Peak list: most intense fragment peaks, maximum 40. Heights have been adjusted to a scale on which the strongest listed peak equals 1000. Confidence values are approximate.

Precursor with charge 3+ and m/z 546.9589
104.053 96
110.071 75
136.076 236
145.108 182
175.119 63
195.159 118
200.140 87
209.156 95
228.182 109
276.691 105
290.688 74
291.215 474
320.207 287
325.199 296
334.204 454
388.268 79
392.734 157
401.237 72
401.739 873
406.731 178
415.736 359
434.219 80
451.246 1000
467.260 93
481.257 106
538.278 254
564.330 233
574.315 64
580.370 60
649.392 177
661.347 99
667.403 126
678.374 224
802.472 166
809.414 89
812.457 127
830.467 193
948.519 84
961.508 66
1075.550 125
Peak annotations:
y1 291.215
y2 451.246
y3 564.330
y4 678.374
y5 809.414
b1^2 209.156
b2 580.370
b2^2 290.688
b3 667.403
b3^2 334.204
b4 830.467
b4^2 415.736
b5 961.508
b5^2 481.257
b6 1075.550
b6^2 538.278
y2-NH3 434.219
y4-NH3 661.347
b3-H2O 649.392
b3-H2O^2 325.199
b4-H2O 812.457
b4-H2O^2 406.731
a4 802.472
M immonium 104.053
Y immonium 136.076
intact tag 145.108
Likeliest peptide: [+144.1021]-K[+144.1021]YSYMNIC[+57.0215]K[+144.1021]
ID confidence: 0.99
PTMs: an iTRAQ 4-plex tag on the N-terminus, an iTRAQ 4-plex tag on K1, carbamidomethylation on C8 and an iTRAQ 4-plex tag on K9 | Elemental formula: C65[13C]9H119N16[15N]3O18S2 | Theoretical neutral mass: 1637.8635 Da | Share of listed intensity explained: 71% | Backbone bonds with an ion: 8 of 8 | From protein: Outer dense fiber protein 1 (Odf1, Q61999) | Protein's organism: Mus musculus | Order taken from the database: none

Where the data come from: This sample is of Mus musculus origin. Sample conditions: material: sperm; itraq mix: Cmtm4 knockout and wild type. Digestion enzyme: trypsin. Spectra from Q Exactive.